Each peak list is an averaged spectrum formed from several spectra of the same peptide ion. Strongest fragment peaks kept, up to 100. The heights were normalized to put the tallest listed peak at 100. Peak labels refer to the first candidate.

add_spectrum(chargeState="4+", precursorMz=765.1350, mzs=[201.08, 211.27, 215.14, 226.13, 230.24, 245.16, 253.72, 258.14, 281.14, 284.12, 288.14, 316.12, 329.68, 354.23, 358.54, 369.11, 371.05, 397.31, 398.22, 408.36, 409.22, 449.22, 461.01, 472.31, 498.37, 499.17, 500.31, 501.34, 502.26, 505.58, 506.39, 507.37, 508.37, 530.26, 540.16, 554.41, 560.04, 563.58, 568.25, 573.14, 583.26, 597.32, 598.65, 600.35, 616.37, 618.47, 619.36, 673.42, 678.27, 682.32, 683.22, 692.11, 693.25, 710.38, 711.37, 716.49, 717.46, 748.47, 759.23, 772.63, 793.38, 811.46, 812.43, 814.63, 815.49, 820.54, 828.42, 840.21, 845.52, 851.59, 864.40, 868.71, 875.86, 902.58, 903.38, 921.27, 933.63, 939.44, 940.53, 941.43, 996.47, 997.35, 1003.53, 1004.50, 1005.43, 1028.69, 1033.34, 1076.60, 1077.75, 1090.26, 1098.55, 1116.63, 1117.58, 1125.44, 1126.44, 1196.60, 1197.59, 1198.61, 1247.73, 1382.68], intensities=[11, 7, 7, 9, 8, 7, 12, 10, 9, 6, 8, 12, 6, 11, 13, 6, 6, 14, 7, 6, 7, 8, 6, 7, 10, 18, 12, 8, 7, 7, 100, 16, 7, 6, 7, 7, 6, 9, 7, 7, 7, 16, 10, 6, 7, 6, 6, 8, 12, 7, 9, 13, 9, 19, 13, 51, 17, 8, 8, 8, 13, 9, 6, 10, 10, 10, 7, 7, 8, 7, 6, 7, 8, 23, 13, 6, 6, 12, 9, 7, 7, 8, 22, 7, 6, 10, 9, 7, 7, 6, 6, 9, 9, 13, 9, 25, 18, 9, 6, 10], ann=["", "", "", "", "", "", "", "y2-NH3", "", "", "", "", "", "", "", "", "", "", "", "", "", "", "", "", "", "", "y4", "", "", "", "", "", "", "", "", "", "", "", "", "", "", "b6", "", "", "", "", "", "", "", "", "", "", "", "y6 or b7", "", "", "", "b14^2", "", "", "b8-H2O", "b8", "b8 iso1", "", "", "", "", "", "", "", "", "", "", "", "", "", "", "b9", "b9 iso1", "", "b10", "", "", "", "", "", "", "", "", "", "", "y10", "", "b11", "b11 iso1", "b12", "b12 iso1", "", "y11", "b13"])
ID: VPVDGEITQGEAWLDEAML[Label:13C(6)]TGEPIPQQK [highly likely, 90%]
Modifications: a heavy SILAC label on L19; Elemental formula: C128[13C]6H211N33O46S; Calculated mass: 3056.5108 Da; Intensity explained: 20%; Cleavages seen: 11 of 27; Protein match: Copper-exporting P-type ATPase (copA, Q59385); Taxon: Escherichia coli

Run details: The analysed material came from Escherichia coli. For these spectra the fragmentation method was HCD. MS2 resolution: low (0.5 m/z tolerance).